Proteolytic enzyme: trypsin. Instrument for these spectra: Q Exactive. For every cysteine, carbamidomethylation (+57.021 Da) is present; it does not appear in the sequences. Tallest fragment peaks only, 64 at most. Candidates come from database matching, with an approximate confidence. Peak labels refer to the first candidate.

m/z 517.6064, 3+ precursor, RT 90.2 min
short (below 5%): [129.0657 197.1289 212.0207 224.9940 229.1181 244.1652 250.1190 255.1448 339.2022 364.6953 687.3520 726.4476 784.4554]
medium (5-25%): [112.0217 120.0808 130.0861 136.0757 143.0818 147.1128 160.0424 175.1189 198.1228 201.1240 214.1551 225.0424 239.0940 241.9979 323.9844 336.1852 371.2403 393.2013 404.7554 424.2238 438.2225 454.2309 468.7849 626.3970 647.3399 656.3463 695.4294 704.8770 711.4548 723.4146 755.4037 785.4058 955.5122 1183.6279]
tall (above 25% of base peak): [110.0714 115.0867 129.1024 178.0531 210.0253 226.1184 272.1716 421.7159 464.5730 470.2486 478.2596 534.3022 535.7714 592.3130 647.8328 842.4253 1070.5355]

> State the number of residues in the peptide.
Number of residues: 15.

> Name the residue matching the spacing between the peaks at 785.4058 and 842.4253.
The observed gap, 57.0195, agrees with the residue mass of glycine (G), 57.0215.

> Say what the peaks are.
[(110.0714, "imm. H"), (115.0867, "a2"), (136.0757, "imm. Y"), (143.0818, "b2"), (175.1189, "y1"), (197.1289, "int. VP"), (198.1228, "int. PQ-28"), (201.1240, "int. LD-28"), (226.1184, "int. PQ"), (229.1181, "int. LD"), (255.1448, "y2-17"), (272.1716, "y2"), (336.1852, "y5^2"), (339.2022, "int. PQL"), (364.6953, "y6^2"), (371.2403, "y3"), (393.2013, "y7^2"), (421.7159, "y8^2"), (454.2309, "int. PQLD"), (470.2486, "y13^3"), (478.2596, "y9^2"), (534.3022, "y4"), (535.7714, "y10^2"), (592.3130, "y11^2"), (647.3399, "y12-18^2"), (647.8328, "y12-17^2"), (656.3463, "y12^2"), (704.8770, "y13^2"), (785.4058, "y7"), (842.4253, "y8"), (955.5122, "y9"), (1070.5355, "y10"), (1183.6279, "y11")]

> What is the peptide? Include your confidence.
AAPQLDLGGGHYVPR - high